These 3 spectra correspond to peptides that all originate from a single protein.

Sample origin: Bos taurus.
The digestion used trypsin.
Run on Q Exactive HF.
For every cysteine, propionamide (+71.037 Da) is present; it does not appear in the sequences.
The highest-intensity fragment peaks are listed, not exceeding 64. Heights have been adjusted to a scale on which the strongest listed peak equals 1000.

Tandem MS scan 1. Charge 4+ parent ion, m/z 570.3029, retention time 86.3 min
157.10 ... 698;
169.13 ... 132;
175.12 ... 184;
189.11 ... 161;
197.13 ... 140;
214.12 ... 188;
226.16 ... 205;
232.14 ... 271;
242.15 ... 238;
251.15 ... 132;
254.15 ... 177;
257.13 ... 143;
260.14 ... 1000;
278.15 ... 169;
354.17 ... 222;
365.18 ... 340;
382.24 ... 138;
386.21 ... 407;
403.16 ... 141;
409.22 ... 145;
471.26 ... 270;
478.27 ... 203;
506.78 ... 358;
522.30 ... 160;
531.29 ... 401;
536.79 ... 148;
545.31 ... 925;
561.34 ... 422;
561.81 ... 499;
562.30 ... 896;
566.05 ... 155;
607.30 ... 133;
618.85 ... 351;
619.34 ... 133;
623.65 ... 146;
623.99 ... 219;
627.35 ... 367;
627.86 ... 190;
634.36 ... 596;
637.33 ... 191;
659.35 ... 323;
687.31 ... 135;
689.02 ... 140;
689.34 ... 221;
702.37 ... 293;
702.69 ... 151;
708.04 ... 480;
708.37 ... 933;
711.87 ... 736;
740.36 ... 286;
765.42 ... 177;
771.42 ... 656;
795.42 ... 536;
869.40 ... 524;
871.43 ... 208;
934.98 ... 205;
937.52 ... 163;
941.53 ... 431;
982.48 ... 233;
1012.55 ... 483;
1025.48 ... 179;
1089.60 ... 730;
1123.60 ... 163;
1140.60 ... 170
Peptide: GVGPVKENDEIQAGIHGVLSMK - firm, 99%
Fragment matches: b2 = 157.10, internal PV-CO = 169.13, internal PV = 197.13, b3 = 214.12, internal IQ = 242.15, internal IH = 251.15, internal VGP = 254.15, internal QAG = 257.13, y2-H2O = 260.14, y2 = 278.15, y3 = 365.18, internal GPVK = 382.24, y7++ = 386.21, y9++ = 471.26, y4 = 478.27, y10++ = 506.78, y11-H2O++ = 561.81, y11-NH3++ = 562.30, precursor-NH3++++ = 566.05, y12-NH3++ = 618.85, y17+++ = 623.65, y17+++ isotope = 623.99, y12++ = 627.35, y6 = 634.36, y19+++ = 689.02, b14-NH3++ = 689.34, y20+++ = 708.04, y20+++ isotope = 708.37, y7 = 771.42, y17++ = 934.98, y9 = 941.53, y10 = 1012.55, b10 = 1025.48, y11-NH3 = 1123.60, y11 = 1140.60

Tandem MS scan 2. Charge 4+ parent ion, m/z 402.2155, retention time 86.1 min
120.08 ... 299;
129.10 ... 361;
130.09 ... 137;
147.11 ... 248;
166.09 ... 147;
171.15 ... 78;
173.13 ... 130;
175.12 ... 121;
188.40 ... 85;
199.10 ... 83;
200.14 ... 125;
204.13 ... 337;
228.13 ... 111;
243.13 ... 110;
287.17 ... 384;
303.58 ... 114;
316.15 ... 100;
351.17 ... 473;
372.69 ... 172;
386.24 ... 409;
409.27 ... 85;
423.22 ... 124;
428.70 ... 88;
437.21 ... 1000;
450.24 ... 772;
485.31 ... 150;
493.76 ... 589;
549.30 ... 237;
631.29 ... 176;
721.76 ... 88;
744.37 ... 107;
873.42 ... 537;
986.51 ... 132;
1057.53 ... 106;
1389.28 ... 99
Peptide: NLHHELELAVVM(ox)GK - firm, 99%
Fragment matches: y1-H2O = 129.10, y1-NH3 = 130.09, y1 = 147.11, a2 = 200.14, y2 = 204.13, b2 = 228.13, internal EL = 243.13, y3-CH4SO = 287.17, b5++ = 316.15, y3 = 351.17, b6++ = 372.69, y4-CH4SO = 386.24, b7-NH3++ = 428.70, b7++ = 437.21, y4 = 450.24, y5-CH4SO = 485.31, b8++ = 493.76, y5 = 549.30, b5 = 631.29, b6 = 744.37, b7 = 873.42, b8 = 986.51, b9 = 1057.53

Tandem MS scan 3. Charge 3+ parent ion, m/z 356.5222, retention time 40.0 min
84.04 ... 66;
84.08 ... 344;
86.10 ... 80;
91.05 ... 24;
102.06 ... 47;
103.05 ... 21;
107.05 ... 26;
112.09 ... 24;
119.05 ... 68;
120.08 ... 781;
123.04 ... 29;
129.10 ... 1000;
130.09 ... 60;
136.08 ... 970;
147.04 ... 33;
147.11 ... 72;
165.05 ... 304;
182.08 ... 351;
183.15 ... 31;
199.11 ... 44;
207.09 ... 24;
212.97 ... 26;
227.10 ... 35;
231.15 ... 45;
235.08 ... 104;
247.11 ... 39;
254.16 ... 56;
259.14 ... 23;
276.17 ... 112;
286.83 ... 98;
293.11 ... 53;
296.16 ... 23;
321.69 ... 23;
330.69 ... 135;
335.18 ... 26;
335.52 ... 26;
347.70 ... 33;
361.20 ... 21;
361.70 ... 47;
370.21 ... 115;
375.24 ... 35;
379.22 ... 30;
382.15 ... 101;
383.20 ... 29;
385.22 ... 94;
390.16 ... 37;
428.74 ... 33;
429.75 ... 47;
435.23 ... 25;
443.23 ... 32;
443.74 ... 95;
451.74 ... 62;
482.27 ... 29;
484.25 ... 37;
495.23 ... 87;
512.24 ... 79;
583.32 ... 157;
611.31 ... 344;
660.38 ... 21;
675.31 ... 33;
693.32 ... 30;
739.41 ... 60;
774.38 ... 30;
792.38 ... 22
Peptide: FKVERPEY - firm, 98%
Fragment matches: Imm-E-H2O = 84.04, Imm-K-NH3 = 84.08, Imm-E = 102.06, Imm-R-NH3 = 112.09, Imm-F = 120.08, Imm-Y = 136.08, y1 = 182.08, internal PE-CO = 199.11, internal PE = 227.10, internal RP = 254.16, b2-NH3 = 259.14, b2 = 276.17, y2-H2O = 293.11, b5-H2O++ = 321.69, b5++ = 330.69, b3 = 375.24, b6++ = 379.22, internal ERP = 383.20, internal VER = 385.22, y3-H2O = 390.16, b7-NH3++ = 435.23, b7++ = 443.74, y7-H2O++ = 451.74, internal VERP = 482.27, internal ERPE = 512.24, b5 = 660.38, y5-H2O = 675.31, y5 = 693.32, y6-H2O = 774.38, y6 = 792.38

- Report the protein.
  Oxaloacetate tautomerase FAHD1, mitochondrial (FAHD1, Q2HJ98).

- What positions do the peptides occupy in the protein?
  NLHHELELAVVMGK (64-77), GVGPVKENDEIQAGIHGVLSMK (192-213), FKVERPEY (214-221).

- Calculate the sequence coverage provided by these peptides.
  Sequence coverage: 44/221 residues, 20%.